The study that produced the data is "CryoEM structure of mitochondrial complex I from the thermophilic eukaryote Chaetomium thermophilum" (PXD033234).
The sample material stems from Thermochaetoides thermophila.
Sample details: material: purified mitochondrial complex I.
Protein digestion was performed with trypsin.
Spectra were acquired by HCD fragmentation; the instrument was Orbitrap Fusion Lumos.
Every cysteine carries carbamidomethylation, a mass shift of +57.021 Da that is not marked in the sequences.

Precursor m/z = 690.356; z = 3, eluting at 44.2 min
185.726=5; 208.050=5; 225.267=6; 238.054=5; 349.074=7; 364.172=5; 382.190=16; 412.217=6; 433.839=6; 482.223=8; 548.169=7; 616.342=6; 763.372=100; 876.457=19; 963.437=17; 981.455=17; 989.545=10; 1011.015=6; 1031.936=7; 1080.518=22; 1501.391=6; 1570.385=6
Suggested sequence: SASEKDIYSVILPTFNER (toss-up)
Precursor neutral mass: 2068.046 Da
Peak identities: 763.37 is y(6), 1080.52 is b(10), 876.46 is y(7), 963.44 is b(9)-18, 981.46 is b(9), 382.19 is y(6)^2+, 989.55 is y(8), 482.22 is b(9)-18^2+